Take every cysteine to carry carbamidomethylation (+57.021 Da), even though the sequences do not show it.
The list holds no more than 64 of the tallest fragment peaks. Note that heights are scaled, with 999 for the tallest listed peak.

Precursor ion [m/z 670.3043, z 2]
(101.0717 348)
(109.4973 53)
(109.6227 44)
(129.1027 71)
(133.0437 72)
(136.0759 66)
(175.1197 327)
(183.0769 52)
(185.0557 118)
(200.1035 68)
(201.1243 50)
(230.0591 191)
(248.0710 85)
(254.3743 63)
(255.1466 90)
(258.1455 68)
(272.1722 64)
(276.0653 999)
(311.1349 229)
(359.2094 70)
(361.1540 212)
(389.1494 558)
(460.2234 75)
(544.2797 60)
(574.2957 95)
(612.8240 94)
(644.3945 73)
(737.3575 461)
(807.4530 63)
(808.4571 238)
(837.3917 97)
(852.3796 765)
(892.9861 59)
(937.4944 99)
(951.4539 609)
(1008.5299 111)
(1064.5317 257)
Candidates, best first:
- CDIVDYSQSPR (confident, 99%)
Mods: only the fixed ones
Molecular formula: C55H86N16O21S
Precursor error: +4.9 ppm
Explained intensity: 71%
Bond coverage: 7 of 10
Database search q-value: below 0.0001
From protein: Very long chain fatty acid elongase 7 (Elovl7, Q9D2Y9)
Residues: 99-109
Fragment assignments:
101.0717  imm Q
133.0437  a1
136.0759  imm Y
175.1197  y1
248.0710  a2
255.1466  y2-NH3
272.1722  y2
276.0653  b2
361.1540  a3
389.1494  b3
574.2957  y5
737.3575  y6
852.3796  y7
951.4539  y8
1064.5317  y9

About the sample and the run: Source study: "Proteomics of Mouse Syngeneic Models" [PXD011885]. The sample derives from Mus musculus. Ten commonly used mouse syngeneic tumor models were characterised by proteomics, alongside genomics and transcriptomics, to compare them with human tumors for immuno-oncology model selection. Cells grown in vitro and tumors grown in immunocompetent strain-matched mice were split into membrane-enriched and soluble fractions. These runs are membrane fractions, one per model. Recorded for this sample: strain: RENCA; tumor type: renal cancer; extract: membrane-enriched fraction. Peptides were produced with trypsin as the protease. Instrument: Q Exactive, HCD.